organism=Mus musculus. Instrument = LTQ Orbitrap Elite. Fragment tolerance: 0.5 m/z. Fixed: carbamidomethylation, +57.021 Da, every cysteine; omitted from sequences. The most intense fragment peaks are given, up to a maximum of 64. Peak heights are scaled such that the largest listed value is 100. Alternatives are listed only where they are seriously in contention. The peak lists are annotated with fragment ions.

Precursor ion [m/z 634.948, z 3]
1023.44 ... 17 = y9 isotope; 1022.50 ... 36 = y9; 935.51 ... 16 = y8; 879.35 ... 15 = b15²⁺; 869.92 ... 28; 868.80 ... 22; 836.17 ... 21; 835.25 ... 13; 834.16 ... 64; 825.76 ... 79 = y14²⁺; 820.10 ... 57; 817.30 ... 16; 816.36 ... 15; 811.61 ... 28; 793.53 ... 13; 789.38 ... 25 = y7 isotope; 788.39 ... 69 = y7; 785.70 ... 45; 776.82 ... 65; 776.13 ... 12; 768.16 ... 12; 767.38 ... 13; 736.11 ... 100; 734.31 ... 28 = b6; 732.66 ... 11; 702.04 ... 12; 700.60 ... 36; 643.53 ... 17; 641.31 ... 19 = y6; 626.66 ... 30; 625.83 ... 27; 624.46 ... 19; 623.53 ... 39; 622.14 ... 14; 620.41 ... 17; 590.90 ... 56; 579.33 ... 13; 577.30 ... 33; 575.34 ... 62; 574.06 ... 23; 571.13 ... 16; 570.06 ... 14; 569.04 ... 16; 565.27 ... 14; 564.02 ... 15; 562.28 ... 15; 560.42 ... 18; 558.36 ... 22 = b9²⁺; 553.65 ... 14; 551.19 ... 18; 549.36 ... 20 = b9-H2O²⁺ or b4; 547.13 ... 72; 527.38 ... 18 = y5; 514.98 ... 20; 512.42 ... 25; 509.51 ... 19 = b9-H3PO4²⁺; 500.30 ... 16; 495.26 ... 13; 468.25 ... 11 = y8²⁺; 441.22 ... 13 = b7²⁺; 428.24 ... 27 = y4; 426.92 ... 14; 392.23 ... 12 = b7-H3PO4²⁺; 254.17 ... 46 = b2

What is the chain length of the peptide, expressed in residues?
The peptide is 16 residues long.

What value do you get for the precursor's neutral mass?
Evaluating 3 × (m/z − 1.00728) gives 1901.822 Da.

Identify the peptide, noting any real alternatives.
1) RPS[+79.9663]QNAM[+15.9949]SFFNVGHSK (99%)